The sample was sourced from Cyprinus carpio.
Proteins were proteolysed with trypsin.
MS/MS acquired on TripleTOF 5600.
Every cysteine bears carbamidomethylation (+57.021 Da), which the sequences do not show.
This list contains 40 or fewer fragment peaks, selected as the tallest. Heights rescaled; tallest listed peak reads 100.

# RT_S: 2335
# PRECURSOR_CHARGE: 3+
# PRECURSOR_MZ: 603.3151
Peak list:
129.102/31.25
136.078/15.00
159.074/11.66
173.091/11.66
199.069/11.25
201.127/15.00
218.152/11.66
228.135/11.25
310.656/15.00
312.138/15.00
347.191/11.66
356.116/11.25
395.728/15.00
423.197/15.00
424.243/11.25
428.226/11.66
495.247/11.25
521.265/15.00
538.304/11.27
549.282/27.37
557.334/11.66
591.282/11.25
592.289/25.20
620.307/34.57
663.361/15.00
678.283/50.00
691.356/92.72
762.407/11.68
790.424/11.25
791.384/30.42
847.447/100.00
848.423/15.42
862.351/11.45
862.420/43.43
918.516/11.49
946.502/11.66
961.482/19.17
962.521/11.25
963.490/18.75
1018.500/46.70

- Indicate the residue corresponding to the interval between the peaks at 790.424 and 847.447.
  Observed 57.023, residue mass 57.021, matched to glycine (G).

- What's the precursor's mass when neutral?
  1806.923 Da, from (m/z − 1.00728) × 3.

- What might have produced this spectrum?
  HVSPAGAAVGVALSEDEAK - high

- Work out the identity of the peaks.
  y(1)-18 = 129.102; y(2)-17 = 201.127; y(2) = 218.152; internal AVG = 228.135; b(7)(2+) = 310.656; y(3) = 347.191; y(8)-17(2+) = 423.197; b(6) = 549.282; b(7) = 620.307; a(8) = 663.361; y(6) = 678.283; b(8) = 691.356; b(9) = 790.424; y(7) = 791.384; b(10) = 847.447; y(8) = 862.420; a(11) = 918.516; b(11) = 946.502; y(9) = 961.482; y(10) = 1018.500

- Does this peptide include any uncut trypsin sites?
  No missed sites.

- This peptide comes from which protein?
  Bifunctional purine biosynthesis protein ATIC (A0A8C2ACH3), residues 290 to 308 (shared; other genes: 11).